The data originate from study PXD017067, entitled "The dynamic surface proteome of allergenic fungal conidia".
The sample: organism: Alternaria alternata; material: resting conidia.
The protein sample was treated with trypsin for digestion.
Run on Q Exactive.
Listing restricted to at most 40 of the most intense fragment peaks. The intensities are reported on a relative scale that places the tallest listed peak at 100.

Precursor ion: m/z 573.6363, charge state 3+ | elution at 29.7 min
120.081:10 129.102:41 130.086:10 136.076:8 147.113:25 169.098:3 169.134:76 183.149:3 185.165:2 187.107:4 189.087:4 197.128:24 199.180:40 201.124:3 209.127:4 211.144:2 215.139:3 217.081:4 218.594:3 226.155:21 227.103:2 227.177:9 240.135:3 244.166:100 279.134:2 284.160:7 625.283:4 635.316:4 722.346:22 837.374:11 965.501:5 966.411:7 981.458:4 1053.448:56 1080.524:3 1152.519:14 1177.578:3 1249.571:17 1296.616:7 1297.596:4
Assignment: ILPVSEDSSYRLDPK
Probability correct: 0.90
Mods: none
Molecular formula: C76H123N19O26
Calculated mass: 1717.8887 Da
Mass error: -0.9 ppm
Bonds covered: 6 of 14
Fragment matches: 147.113 is y1+; 244.166 is y2+; 965.501 is y8+; 1080.524 is y9+; 1296.616 is y11+; 227.177 is b2+; 129.102 is y1-H2O+; 130.086 is y1-NH3+; 226.155 is y2-H2O+; 199.180 is a2+; 284.160 is int(PVS); 136.076 is Y immonium